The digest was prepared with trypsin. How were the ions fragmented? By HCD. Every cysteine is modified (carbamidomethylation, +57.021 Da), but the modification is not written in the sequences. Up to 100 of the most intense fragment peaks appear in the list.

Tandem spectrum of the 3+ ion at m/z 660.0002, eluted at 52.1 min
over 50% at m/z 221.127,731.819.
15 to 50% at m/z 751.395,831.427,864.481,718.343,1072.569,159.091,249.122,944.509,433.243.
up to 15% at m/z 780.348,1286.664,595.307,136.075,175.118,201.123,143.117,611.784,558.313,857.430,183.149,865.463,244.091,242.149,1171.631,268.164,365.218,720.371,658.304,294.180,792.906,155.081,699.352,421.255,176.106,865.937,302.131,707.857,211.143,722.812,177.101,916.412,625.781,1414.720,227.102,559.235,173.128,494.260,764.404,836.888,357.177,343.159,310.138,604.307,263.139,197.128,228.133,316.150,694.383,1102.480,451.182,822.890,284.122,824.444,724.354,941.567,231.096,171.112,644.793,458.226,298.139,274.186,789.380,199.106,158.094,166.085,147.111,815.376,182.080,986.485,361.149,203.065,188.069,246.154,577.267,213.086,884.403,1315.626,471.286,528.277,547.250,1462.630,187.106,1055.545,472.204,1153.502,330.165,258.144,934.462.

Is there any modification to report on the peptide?
Modifications to report: none.

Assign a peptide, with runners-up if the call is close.
TFSDIQDVQILCHFVR, 99%

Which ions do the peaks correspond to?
{"y1-NH3": 158.094, "y1": 175.118, "a2": 221.127, "b2": 249.122, "y2": 274.186, "int SDI-H2O": 298.139, "int SDI": 316.150, "int QDV": 343.159, "int DIQ": 357.177, "y3": 421.255, "b4": 451.182, "int DIQD": 472.204, "y8-NH3++": 528.277, "y4": 558.313, "y11-NH3++": 699.352, "y11++": 707.857, "y5": 718.343, "y12++": 764.404, "y6": 831.427, "y7": 944.509, "y8-NH3": 1055.545, "y8": 1072.569, "y9": 1171.631, "y10": 1286.664, "y11": 1414.720}

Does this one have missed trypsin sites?
Missed cleavages: none.